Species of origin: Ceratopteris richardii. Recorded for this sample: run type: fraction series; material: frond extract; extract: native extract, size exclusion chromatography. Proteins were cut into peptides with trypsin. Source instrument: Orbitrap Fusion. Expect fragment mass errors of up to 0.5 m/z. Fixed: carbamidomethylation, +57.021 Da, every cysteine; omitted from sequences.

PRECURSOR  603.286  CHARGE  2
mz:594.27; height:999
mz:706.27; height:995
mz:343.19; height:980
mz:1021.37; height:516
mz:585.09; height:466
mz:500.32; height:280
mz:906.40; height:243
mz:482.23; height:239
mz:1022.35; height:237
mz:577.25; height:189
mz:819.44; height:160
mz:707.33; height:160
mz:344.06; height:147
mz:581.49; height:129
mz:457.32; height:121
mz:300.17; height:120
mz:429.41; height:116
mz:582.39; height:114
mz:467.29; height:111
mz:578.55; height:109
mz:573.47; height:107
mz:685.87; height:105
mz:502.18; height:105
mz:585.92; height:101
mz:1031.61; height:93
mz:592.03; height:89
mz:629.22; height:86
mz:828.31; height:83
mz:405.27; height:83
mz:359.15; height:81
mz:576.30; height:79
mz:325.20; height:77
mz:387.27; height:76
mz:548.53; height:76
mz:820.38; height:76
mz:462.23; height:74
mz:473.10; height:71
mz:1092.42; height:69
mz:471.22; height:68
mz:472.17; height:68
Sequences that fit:
- IADSIEDTGER (confidence 99%)
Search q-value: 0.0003
From protein: Damage-control phosphatase ARMT1-like metal-binding domain-containing protein (KP509_35G063300, A0A8T2QG59)
Protein positions: 141-151
Explained peaks:
462.23  y4
577.25  y5
706.27  y6
819.44  y7
906.40  y8
1021.37  y9
1092.42  y10
300.17  b3
387.27  b4
500.32  b5
629.22  b6
343.19  y3-18
502.18  y9-18^2
482.23  b5-18
359.15  a4
594.27  parent-18^2
707.33  y6 isotope
820.38  y7 isotope
1022.35  y9 isotope